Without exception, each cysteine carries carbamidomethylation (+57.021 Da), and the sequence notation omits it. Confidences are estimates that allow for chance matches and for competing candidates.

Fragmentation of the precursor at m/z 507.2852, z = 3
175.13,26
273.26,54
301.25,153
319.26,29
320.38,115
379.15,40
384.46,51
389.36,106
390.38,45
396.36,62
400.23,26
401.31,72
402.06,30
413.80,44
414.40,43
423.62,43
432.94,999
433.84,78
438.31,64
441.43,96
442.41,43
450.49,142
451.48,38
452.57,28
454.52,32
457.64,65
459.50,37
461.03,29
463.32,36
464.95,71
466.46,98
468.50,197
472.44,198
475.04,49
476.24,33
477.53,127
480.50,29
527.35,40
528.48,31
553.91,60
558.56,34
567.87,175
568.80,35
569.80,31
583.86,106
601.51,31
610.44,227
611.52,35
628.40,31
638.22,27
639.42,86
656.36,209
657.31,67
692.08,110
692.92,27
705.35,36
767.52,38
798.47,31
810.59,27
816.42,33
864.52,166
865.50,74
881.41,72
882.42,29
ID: HYLLEPGAHITLR (secure)
PTMs: none
Chemical formula: C70H110N20O18
Error: +2.0 ppm
Cleavages seen: 9 of 12
Precursor neutral mass: 1518.834 Da
Order taken from the database: G7-A8, H9-I10, T11-L12
Fragment matches:
432.94	y8^2+
610.44	y11^2+
656.36	b5
864.52	y8
301.25	b2
320.38	y5^2+
692.08	y12^2+
389.36	y3
441.43	b8^2+
639.42	y5
865.50	y8 isotope
881.41	b8
657.31	b5 isotope
553.91	y10^2+
527.35	b4
767.52	y7
882.42	b8 isotope
175.13	y1

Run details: The biological material was derived from Drosophila melanogaster. Sample conditions: material: whole larvae; genotype: act-Gal4, Gal80ts > UAS-Ihog-RFP; treatment: RFP-Trap pull-down of Ihog-RFP; time: 18 h transgene expression; extract: RFP-Trap immunoprecipitate. For digestion, trypsin was used. Acquired on LTQ Orbitrap Velos with CID. The fragment scans are low resolution (about ±0.5 m/z).